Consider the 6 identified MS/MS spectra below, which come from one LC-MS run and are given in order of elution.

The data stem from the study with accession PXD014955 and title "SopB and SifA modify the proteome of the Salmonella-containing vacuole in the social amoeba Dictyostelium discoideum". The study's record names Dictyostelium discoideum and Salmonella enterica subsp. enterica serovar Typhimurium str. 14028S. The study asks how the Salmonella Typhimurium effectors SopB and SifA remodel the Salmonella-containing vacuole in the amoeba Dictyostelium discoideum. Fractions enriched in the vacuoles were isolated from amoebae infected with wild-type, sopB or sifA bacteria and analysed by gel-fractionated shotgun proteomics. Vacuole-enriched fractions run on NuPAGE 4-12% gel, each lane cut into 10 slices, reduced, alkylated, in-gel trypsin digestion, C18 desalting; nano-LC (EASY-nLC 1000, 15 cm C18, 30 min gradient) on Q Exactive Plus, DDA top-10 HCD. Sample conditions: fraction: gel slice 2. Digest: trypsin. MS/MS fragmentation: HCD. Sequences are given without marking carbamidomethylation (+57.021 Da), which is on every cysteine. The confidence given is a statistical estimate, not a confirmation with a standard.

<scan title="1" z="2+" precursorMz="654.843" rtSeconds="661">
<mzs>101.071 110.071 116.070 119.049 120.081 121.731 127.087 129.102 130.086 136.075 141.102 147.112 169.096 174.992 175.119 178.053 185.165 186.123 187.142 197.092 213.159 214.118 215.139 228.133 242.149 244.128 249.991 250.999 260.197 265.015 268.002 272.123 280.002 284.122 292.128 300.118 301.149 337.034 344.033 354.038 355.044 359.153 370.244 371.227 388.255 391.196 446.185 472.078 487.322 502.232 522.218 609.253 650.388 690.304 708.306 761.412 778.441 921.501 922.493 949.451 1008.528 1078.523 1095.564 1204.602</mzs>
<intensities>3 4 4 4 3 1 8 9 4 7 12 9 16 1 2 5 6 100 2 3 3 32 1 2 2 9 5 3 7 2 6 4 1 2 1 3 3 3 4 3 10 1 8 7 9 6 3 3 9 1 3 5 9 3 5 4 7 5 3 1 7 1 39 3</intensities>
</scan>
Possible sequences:
1) NVSSE[+14.0157]QYVQIK: 90%
Peak identities:
147.11	y1
260.20	y2
388.26	y3
487.32	y4
650.39	y5
778.44	y6
921.50	y7
1008.53	y8
1095.56	y9
214.12	b2
301.15	b3
129.10	y1-H2O
130.09	y1-NH3
370.24	y3-H2O
371.23	y3-NH3
761.41	y6-NH3
197.09	b2-NH3
284.12	b3-NH3
186.12	a2
228.13	VQ internal
242.15	QI internal
244.13	E[+14.0157]Q-CO internal
272.12	E[+14.0157]Q internal
292.13	QY internal
359.15	SE[+14.0157]Q internal
391.20	QYV internal
446.19	SSE[+14.0157]Q internal
522.22	SE[+14.0157]QY internal
101.07	imm(Q)
136.08	imm(Y)

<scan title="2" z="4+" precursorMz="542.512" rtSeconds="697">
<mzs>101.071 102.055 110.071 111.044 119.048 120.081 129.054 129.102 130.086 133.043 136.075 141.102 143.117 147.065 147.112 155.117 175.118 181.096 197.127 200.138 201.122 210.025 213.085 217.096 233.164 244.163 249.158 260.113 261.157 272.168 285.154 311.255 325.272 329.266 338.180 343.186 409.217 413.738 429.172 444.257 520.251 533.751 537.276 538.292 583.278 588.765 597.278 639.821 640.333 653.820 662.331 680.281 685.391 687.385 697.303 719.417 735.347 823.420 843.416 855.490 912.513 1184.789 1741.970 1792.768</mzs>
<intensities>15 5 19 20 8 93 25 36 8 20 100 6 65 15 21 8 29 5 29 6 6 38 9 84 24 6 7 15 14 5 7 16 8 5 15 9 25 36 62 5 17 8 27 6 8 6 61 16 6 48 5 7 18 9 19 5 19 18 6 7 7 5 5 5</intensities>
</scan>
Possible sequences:
1) GIENHELRDEIYCQAYR isolated at M+1: 90%
Peak identities:
175.12	y1
338.18	y2
409.22	y3
537.28	y4
697.30	y5
597.28	b10^2
653.82	b11^2
735.35	b12^2
520.25	y4-NH3
680.28	y5-NH3
588.77	b10-NH3^2
143.12	a2
101.07	imm(Q)
102.06	imm(E)
110.07	imm(H)
133.04	imm(C(cam))
136.08	imm(Y)

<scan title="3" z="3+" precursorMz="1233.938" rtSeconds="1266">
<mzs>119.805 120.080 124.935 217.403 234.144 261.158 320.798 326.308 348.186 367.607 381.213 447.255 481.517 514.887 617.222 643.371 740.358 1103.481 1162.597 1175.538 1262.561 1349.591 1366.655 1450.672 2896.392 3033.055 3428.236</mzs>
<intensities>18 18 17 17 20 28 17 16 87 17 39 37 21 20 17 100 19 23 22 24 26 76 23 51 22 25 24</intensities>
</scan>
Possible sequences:
1) LFLGDTQISNNYLEEPSLTITSSDNSESPVVNSK isolated at M+1: 90%
Peak identities:
234.14	y2
348.19	y3
447.26	y4
643.37	y6
1175.54	y11
1262.56	y12
1349.59	y13
1450.67	y14
261.16	b2
1366.66	b12
120.08	imm(F)

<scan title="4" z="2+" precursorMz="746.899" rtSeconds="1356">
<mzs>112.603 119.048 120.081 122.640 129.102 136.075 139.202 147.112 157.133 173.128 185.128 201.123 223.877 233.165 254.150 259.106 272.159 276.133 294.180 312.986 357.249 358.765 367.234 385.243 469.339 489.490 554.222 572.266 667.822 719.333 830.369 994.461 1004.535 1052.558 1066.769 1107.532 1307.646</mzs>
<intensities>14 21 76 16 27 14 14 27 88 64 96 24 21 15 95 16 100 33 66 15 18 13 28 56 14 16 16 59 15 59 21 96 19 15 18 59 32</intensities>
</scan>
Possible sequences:
1) IASILFQFYDFK isolated at M+1: 99%
Peak identities:
147.11	y1
294.18	y2
572.27	y4
719.33	y5
994.46	y7
1107.53	y8
1307.65	y10
185.13	b2
272.16	b3
385.24	b4
129.10	y1-H2O
830.37	y6-NH3
254.15	b3-H2O
367.23	b4-H2O
157.13	a2
357.25	a4
173.13	SI-CO internal
201.12	SI internal
276.13	FQ internal
554.22	QFYD internal
120.08	imm(F)
136.08	imm(Y)

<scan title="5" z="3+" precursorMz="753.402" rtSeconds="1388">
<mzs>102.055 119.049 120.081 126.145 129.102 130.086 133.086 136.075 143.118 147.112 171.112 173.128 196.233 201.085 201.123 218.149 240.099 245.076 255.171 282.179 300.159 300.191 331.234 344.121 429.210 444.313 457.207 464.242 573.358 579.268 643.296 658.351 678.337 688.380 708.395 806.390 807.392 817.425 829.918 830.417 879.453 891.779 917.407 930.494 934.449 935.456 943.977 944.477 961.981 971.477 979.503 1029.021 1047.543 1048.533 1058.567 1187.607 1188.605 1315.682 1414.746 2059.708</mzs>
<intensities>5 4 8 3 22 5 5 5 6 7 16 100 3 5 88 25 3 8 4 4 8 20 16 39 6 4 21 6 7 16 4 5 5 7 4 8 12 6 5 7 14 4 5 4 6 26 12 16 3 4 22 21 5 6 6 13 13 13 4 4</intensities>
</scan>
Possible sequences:
1) SLVAEVDEVKEQLEDEILAK isolated at M+1: 99%
Peak identities:
147.11	y1
218.15	y2
331.23	y3
444.31	y4
573.36	y5
688.38	y6
817.43	y7
930.49	y8
1058.57	y9
1187.61	y10
1315.68	y11
658.35	y11^2
1414.75	y12
829.92	y14^2
879.45	y15^2
943.98	y16^2
979.50	y17^2
1029.02	y18^2
201.12	b2
300.19	b3
129.10	y1-H2O
130.09	y1-NH3
935.46	y16-NH3^2
282.18	b3-H2O
1047.54	b19-NH3^2
173.13	a2
143.12	VA-CO internal
171.11	VA internal
201.09	AE internal
245.08	DE internal
102.06	imm(E)
830.42	y14^2 iso1
944.48	y16^2 iso1
1188.61	y10 iso1

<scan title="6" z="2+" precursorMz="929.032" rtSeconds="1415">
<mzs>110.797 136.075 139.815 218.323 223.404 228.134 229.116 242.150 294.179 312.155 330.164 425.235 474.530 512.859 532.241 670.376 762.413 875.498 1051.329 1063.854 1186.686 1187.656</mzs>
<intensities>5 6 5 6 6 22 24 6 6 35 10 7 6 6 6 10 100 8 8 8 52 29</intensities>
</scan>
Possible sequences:
1) DLTINLPTLIPNIQYK isolated at M+1: 90%
Peak identities:
762.41	y6
875.50	y7
1186.69	y10
229.12	b2
330.16	b3
670.38	b6
312.16	b3-H2O
425.24	b4-H2O
228.13	IN internal
242.15	IQ internal
136.08	imm(Y)